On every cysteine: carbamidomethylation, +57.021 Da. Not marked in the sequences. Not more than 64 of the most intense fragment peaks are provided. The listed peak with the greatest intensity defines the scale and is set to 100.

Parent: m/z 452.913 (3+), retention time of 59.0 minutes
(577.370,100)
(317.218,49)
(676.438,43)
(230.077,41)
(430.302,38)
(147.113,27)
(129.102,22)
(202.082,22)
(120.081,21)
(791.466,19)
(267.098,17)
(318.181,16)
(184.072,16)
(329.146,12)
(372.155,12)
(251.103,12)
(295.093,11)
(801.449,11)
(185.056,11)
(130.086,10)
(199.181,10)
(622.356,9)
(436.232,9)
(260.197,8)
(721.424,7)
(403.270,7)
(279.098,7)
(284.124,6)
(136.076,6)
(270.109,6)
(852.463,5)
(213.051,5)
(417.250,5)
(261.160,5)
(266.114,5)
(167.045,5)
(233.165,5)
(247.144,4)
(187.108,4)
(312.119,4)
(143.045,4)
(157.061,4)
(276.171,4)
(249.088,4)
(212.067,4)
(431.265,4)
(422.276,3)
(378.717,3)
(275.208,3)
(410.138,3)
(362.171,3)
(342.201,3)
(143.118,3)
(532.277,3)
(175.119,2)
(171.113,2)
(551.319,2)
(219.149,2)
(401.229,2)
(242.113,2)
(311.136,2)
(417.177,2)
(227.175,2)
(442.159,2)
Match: LIDYMVAEFKK
Estimated probability: 0.99
Other possibilities: none
PTMs: none
Elemental formula: C64H101N13O17S
Monoisotopic mass: 1355.7159 Da
Marked peaks: imm(F) 120.08, y1-H2O 129.10, y1-NH3 130.09, imm(Y) 136.08, y1 147.11, a2 199.18, b2 227.18, y2 275.21, b3 342.20, y3 422.28, y4 551.32, y5 622.36, y6 721.42, y7 852.46

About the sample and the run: Proteins were proteolysed with trypsin. These are HCD spectra acquired on Orbitrap Exploris 480.